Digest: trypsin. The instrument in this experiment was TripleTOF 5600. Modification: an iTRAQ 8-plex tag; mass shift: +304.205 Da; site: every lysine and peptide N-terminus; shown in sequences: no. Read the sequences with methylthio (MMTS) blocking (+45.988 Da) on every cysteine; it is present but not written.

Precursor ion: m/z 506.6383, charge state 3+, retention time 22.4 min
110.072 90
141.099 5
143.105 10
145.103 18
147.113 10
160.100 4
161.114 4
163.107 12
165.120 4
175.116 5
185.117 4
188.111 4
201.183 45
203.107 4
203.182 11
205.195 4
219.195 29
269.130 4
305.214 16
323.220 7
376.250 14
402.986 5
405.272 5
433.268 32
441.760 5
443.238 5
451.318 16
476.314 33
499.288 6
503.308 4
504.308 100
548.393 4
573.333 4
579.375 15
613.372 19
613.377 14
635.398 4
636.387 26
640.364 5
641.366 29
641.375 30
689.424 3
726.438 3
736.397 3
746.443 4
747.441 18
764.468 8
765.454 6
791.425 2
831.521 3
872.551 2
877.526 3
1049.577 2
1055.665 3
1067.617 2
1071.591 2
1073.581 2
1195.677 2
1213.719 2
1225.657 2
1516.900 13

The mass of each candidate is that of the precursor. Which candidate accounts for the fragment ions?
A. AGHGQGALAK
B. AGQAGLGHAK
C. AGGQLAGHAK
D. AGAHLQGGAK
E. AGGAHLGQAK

AGAHLQGGAK (D). Counting the matched b and y ions gives 3 for A, 3 for B, 3 for C, 10 for D and 3 for E.

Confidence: 99%
Assigned peaks: y_1 at 451.318, y_3 at 579.375, y_4 at 636.387, y_5 at 764.468, y_6 at 877.526, b_1 at 376.250, b_2 at 433.268, b_3 at 504.308, b_4 at 641.366, b_6^2 at 441.760, y_5-NH3 at 747.441, y_7-NH3^2 at 499.288, b_9-H2O at 1049.577, a_2 at 405.272, a_3 at 476.314, a_4 at 613.372, H immonium at 110.072, cleaved tag at 305.214